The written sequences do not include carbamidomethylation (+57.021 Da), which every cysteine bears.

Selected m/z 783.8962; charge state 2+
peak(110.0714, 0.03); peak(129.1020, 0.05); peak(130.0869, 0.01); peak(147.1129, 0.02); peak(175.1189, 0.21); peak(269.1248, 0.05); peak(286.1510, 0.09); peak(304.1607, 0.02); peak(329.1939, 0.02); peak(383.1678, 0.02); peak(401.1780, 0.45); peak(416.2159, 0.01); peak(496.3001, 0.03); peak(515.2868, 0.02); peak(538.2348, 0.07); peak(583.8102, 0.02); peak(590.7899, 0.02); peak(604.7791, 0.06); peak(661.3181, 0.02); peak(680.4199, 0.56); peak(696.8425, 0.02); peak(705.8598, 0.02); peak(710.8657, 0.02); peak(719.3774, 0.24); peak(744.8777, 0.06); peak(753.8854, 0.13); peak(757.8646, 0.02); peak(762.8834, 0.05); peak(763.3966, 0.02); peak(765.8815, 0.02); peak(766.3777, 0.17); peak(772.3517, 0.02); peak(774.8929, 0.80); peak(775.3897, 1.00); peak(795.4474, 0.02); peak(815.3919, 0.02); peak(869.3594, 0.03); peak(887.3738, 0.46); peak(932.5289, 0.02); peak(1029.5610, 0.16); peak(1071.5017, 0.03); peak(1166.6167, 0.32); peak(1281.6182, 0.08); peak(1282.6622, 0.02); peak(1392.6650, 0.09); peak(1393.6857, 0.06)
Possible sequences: {"ERDHPHDALHLAR": "99%"}
Molecular formula: C66H103N25O20
Precursor error: -2.1 ppm
Cleavages seen: 10 of 12
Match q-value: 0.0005
Measured neutral mass: 1565.778 Da
Fragment annotation:
peak(110.0714, 0.03) = immonium H; peak(129.1020, 0.05) = none; peak(130.0869, 0.01) = none; peak(147.1129, 0.02) = none; peak(175.1189, 0.21) = y1; peak(269.1248, 0.05) = b2-NH3; peak(286.1510, 0.09) = b2; peak(304.1607, 0.02) = none; peak(329.1939, 0.02) = none; peak(383.1678, 0.02) = b3-H2O; peak(401.1780, 0.45) = b3; peak(416.2159, 0.01) = none; peak(496.3001, 0.03) = y4; peak(515.2868, 0.02) = y9++; peak(538.2348, 0.07) = b4; peak(583.8102, 0.02) = y10++; peak(590.7899, 0.02) = none; peak(604.7791, 0.06) = b10++; peak(661.3181, 0.02) = b11++; peak(680.4199, 0.56) = y6; peak(696.8425, 0.02) = b12++; peak(705.8598, 0.02) = none; peak(710.8657, 0.02) = y12-NH3++; peak(719.3774, 0.24) = y12++; peak(744.8777, 0.06) = none; peak(753.8854, 0.13) = none; peak(757.8646, 0.02) = none; peak(762.8834, 0.05) = none; peak(763.3966, 0.02) = none; peak(765.8815, 0.02) = none; peak(766.3777, 0.17) = none; peak(772.3517, 0.02) = b6; peak(774.8929, 0.80) = parent-H2O++; peak(775.3897, 1.00) = parent-NH3++; peak(795.4474, 0.02) = y7; peak(815.3919, 0.02) = none; peak(869.3594, 0.03) = b7-H2O; peak(887.3738, 0.46) = b7; peak(932.5289, 0.02) = none; peak(1029.5610, 0.16) = y9; peak(1071.5017, 0.03) = b9; peak(1166.6167, 0.32) = y10; peak(1281.6182, 0.08) = none; peak(1282.6622, 0.02) = none; peak(1392.6650, 0.09) = b12; peak(1393.6857, 0.06) = none

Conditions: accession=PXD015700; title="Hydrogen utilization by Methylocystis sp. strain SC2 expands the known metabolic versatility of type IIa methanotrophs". The sample under study is from Methylocystis hydrogenophila. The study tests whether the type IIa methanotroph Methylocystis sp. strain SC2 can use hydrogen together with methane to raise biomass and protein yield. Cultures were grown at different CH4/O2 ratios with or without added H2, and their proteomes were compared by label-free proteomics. Sample details: strain: SC2; material: cells. Proteins were subjected to digestion with trypsin. Mass spectrometer used: Q Exactive.